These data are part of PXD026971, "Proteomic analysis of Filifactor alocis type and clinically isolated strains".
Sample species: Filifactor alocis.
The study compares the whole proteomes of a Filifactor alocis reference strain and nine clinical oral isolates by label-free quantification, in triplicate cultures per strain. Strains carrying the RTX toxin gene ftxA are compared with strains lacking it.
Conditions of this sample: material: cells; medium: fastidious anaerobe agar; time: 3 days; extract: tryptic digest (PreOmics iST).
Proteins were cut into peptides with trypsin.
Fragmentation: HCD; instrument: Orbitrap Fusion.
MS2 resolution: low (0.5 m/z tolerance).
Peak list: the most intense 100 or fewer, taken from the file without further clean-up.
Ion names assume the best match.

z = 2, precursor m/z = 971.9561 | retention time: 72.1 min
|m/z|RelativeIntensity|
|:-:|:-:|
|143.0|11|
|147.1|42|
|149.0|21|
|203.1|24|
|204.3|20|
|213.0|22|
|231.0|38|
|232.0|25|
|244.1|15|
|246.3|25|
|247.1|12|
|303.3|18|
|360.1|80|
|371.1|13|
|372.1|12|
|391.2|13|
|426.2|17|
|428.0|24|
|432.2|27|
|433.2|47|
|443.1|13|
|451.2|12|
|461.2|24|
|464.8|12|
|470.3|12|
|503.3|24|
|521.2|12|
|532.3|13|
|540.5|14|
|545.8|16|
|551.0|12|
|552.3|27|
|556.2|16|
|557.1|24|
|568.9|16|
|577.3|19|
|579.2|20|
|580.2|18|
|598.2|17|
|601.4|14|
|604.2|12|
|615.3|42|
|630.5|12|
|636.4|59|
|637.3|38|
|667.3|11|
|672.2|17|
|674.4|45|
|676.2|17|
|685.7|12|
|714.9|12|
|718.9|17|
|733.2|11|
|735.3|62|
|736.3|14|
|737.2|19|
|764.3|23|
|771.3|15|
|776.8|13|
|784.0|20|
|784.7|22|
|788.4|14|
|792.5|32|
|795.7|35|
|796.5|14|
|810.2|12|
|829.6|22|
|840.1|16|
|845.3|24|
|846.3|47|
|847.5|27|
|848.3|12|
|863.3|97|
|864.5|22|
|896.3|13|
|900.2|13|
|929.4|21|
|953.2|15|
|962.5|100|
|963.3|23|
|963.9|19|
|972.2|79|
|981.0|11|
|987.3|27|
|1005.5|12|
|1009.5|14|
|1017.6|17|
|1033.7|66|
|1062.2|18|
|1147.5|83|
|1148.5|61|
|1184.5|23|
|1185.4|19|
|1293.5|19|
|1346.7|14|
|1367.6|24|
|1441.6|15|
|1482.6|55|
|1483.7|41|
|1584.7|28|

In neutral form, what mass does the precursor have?
The m/z less the proton mass (1.00728), all multiplied by 2, is 1941.898 Da.

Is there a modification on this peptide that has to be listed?
Nope.

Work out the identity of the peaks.
mz,ion
147.1,y(1)
432.2,y(4)
579.2,y(5)
636.4,y(6)
735.3,y(7)
863.3,y(8)
962.5,y(9)
1033.7,y(10)
1147.5,y(11)
1367.6,y(13)
1482.6,y(14)
792.5,y(15)^2+
231.0,b(2)
360.1,b(3)
461.2,b(4)
213.0,b(2)-H2O
443.1,b(4)-H2O
615.3,b(6)-H2O
203.1,a(2)
736.3,y(7) iso1
864.5,y(8) iso1
1148.5,y(11) iso1
1483.7,y(14) iso1

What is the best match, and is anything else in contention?
TEETDGYNAVQVGFGEVK
Probability correct: 0.99
Other contenders: n/a